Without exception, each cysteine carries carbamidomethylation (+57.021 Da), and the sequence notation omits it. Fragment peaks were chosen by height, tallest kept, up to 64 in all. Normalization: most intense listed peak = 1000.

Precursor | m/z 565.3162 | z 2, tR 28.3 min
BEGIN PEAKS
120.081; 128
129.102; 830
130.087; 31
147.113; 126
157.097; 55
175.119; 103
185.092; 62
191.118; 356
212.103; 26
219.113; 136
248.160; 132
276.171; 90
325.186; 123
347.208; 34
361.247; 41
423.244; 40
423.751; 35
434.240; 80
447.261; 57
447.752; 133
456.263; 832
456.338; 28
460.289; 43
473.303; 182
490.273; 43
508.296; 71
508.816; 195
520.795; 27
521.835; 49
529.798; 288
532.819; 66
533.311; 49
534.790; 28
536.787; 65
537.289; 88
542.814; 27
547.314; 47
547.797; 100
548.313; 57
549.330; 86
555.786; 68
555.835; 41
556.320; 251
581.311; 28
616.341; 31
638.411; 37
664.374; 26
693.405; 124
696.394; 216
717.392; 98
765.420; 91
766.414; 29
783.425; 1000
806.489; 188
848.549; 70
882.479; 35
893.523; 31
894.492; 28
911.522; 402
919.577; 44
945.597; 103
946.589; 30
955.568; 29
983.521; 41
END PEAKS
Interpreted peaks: imm F (120.08), y1-H2O (129.10), y1-NH3 (130.09), y1 (147.11), a2 (191.12), b2 (219.11), y2 (248.16), internal FK (276.17), b3 (347.21), y3 (361.25), b4 (434.24), y8-H2O++ (447.26), y8-NH3++ (447.75), y8++ (456.26), y9-H2O++ (520.80), y9++ (529.80), y5 (549.33), b5 (581.31), y6 (696.39), y7-H2O (765.42), y7 (783.43), b8 (882.48), y8-NH3 (894.49), y8 (911.52), b9 (983.52)
Possible identities:
1. AFKSFSTLTK: 0.99
PTMs: none
Measured neutral mass: 1128.618 Da

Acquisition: Recorded for this sample: run type: standard. Fragmentation: HCD. Origin: chemical peptide synthesis.